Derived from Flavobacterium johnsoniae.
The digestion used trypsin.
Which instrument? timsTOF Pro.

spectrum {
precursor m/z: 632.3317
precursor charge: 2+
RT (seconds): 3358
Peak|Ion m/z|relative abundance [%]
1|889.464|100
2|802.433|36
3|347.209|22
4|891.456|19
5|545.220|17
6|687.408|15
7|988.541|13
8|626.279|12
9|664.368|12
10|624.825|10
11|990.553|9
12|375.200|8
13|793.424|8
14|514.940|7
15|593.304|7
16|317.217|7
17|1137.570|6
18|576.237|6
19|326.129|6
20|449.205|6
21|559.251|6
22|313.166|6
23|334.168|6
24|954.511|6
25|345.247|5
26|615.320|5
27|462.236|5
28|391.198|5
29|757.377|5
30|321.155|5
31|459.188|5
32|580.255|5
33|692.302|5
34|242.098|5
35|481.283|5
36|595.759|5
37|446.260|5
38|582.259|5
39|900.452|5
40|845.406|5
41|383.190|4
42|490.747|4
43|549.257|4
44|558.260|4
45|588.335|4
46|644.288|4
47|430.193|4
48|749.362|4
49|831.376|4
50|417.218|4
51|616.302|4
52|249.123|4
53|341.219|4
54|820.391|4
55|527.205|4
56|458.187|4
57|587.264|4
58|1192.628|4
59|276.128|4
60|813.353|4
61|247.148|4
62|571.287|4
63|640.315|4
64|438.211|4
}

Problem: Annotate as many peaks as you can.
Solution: 345.247 (y3); 588.335 (y5); 687.408 (y6); 802.433 (y7); 889.464 (y8); 988.541 (y9); 1192.628 (y11); 375.200 (b4); 462.236 (b5); 559.251 (b6-H2O); 347.209 (a4); 391.198 (int(GFVS)); 449.205 (int(FVSD)); 458.187 (int(DVNE))

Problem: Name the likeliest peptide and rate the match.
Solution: {"AGFVSDVNEVVK": "very strong, 99%"}

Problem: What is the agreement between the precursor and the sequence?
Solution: Computed m/z 632.3326, giving -1.4 ppm error.

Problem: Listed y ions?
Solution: y3, y5, y6, y7, y8, y9 and y11.

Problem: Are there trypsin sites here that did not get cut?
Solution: The peptide contains none.